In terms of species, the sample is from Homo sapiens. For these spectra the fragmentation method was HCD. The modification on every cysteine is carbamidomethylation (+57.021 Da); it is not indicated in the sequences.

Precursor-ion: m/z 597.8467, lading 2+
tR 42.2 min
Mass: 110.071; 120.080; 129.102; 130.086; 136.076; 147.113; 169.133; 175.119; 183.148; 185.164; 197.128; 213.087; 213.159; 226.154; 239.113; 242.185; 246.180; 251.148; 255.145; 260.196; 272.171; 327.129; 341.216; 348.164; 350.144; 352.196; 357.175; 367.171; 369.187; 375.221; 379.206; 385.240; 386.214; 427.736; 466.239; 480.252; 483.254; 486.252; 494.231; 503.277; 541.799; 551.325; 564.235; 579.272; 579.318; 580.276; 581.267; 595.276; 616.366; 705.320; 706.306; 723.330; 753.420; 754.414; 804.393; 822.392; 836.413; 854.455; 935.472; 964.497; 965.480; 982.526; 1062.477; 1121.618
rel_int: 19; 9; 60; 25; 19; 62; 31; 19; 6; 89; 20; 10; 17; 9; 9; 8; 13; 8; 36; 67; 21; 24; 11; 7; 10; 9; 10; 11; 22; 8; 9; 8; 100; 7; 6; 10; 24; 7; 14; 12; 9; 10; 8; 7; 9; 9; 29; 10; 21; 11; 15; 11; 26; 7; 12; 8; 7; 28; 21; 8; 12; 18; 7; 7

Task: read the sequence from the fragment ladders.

At charge 2+, a precursor m/z of 597.8467 gives a neutral mass of 1193.679 Da.

From a start of water plus a proton (19.018), the y ions read from the C-terminal end:
y1 147.113: +128.095 = K
y2 260.196: +113.083 = L/I
y3 375.221: +115.025 = D
y4 503.277: +128.056 = Q
y5 616.366: +113.089 = L/I
y6 753.420: +137.054 = H
y7 854.455: +101.035 = T
y8 982.526: +128.071 = Q
Intact peptide (MH+) less the final y ion: 212.16 = tentatively L/I + V, order unknown

The b-ion series, read from the N-terminus, with a start of 1.007 (one proton):
b2 213.159: +212.152 = tentatively L/I + V, order unknown
b3 341.216: +128.057 = Q
b5 579.318: +238.102 = tentatively H + T, order unknown
b(n) 935.472: +356.154 = residues not identified by this step
Delta (MH+ - H2O - last b): 241.20 = residues not identified by this step

The steps fix [212.152]QTHLQDLK, where a mass stands for residues that they leave open. Leu and Ile weigh the same, so both are written L.

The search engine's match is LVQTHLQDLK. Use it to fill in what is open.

- LV: calculated 212.152, observed 212.152
Peptide mass: 1193.677 Da (calculated).

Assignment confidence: confident, 99%
Labelled peaks: 185.164 is a2, 260.196 is y2, 147.113 is y1, 129.102 is y1-H2O, 854.455 is y7, 753.420 is y6, 130.086 is y1-NH3, 483.254 is y8-NH3²⁺, 935.472 is b8, 616.366 is y5, 110.071 is immonium H, 982.526 is y8, 213.159 is b2, 494.231 is internal HLQD, 965.480 is y8-NH3, 503.277 is y4, 341.216 is b3, 367.171 is internal QTH, 357.175 is internal LQD, 480.252 is internal QTHL, 551.325 is a5, 579.318 is b5, 352.196 is internal THL, 379.206 is internal HLQ, 242.185 is y2-H2O, 375.221 is y3, 964.497 is y8-H2O, 427.736 is y7²⁺, 486.252 is y4-NH3, 466.239 is internal VQTH